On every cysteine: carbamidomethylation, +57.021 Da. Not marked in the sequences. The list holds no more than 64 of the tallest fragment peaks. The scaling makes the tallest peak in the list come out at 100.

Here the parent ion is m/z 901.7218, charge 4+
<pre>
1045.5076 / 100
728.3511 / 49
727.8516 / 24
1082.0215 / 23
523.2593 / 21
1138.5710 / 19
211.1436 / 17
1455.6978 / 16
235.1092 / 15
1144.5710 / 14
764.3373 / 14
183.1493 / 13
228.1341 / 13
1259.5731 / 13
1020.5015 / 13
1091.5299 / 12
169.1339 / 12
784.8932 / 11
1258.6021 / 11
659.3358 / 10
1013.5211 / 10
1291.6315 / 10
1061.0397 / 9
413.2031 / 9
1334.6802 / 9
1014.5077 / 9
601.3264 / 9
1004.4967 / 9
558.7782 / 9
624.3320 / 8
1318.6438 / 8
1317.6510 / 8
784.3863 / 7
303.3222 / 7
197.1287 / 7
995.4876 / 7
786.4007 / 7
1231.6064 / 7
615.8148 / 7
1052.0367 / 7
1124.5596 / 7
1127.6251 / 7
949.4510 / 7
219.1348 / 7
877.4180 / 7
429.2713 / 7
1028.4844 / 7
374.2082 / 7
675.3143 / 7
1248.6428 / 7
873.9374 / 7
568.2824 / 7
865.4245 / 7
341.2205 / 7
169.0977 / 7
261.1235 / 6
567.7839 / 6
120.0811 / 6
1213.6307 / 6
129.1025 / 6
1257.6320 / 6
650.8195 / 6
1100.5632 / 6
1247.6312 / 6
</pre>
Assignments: 764.3373 y7; 877.4180 y8 +I; 1045.5076 y10 +PA; 523.2593 y10 2+; 1144.5710 y11 +V; 567.7839 b11 2+; 1247.6312 b12 +L; 624.3320 b12 2+; 1334.6802 b13 +S; 873.9374 b17 2+; 129.1025 y1-H2O; 1028.4844 y10-NH3; 558.7782 b11-H2O 2+; 615.8148 b12-NH3 2+; 1317.6510 b13-NH3; 659.3358 b13-NH3 2+; 865.4245 b17-NH3 2+; 995.4876 b19-NH3 2+; 1052.0367 b20-NH3 2+; 341.2205 int IVQ; 374.2082 int PYI; 413.2031 int PSVE; 568.2824 b11 2+ M+1; 1248.6428 b12 M+1; 1318.6438 b13-NH3 M+1
Match: QAVAHIANQSNLSPSVEPYIVQLVPAICTNAGNK
Probability: 0.60
Runners-up: another sequence or form 0.40
Precursor neutral mass: 3602.858 Da

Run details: Digestion was done with trypsin. Fragmentation was carried out by HCD.